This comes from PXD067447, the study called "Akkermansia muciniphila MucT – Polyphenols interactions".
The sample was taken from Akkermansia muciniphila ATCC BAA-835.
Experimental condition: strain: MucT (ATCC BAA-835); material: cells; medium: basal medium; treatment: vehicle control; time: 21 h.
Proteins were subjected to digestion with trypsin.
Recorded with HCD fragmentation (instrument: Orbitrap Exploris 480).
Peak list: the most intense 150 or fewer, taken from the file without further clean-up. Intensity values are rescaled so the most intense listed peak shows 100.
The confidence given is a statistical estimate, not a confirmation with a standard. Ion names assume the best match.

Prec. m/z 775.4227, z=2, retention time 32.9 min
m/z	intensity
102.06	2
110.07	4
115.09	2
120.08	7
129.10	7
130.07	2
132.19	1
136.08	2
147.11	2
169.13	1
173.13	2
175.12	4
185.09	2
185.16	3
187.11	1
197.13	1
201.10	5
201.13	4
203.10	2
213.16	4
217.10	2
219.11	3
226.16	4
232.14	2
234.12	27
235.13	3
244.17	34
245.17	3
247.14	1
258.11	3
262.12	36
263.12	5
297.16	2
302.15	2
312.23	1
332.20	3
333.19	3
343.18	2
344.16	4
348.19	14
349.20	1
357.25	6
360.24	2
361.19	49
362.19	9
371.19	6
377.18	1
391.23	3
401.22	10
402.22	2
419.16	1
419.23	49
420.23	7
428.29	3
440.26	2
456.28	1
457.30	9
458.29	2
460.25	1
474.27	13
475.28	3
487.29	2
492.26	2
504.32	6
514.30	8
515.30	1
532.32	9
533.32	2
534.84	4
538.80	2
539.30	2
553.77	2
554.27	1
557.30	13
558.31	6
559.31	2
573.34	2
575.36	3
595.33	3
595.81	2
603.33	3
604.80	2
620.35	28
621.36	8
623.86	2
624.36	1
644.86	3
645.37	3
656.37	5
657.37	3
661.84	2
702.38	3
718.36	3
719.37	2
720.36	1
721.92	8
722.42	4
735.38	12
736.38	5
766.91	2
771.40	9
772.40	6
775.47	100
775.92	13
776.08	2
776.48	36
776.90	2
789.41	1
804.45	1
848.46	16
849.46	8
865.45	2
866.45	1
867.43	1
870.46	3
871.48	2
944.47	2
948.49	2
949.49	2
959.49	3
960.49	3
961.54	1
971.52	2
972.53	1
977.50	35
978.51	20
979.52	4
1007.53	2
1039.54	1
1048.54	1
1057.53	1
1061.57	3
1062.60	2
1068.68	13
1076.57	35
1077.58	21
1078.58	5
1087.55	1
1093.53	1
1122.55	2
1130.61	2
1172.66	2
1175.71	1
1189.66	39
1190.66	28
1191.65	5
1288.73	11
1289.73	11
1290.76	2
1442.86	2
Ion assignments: 147.11 -> y1, 360.24 -> y3, 620.35 -> y5, 735.38 -> y6, 848.46 -> y7, 977.50 -> y8, 1076.57 -> y9, 538.80 -> y9^2+, 1189.66 -> y10, 595.33 -> y10^2+, 1288.73 -> y11, 644.86 -> y11^2+, 262.12 -> b2, 361.19 -> b3, 474.27 -> b4, 573.34 -> b5, 702.38 -> b6, 129.10 -> y1-H2O, 187.11 -> y2-NH3, 440.26 -> y4-NH3, 603.33 -> y5-NH3, 959.49 -> y8-H2O, 343.18 -> b3-H2O, 344.16 -> b3-NH3, 234.12 -> a2, 333.19 -> a3, 766.91 -> precursor-NH3^2+, 185.16 -> int(VL-CO), 213.16 -> int(VL), 247.14 -> int(FV), 312.23 -> int(VLV), 102.06 -> imm(E), 120.08 -> imm(F), 136.08 -> imm(Y), 235.13 -> a2 isotope, 263.12 -> b2 isotope, 362.19 -> b3 isotope, 539.30 -> y9^2+ isotope, 621.36 -> y5 isotope, 645.37 -> y11^2+ isotope, 736.38 -> y6 isotope, 849.46 -> y7 isotope, 960.49 -> y8-H2O isotope, 978.51 -> y8 isotope, 979.52 -> y8 2nd isotope, 1077.58 -> y9 isotope, 1078.58 -> y9 2nd isotope, 1190.66 -> y10 isotope, 1191.65 -> y10 2nd isotope, 1289.73 -> y11 isotope
First choice: NFVLVELDYPRGK
Probability correct: 0.99
Close rivals: n/a
Modifications: none; Monoisotopic mass: 1548.8300 Da; Mass error: +0.5 ppm; Matched intensity: 49%; Bonds covered: 9 of 12; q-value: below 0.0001; Species: Akkermansia muciniphila; Order not shown by the fragments: N1-F2, Y9-P10, R11-G12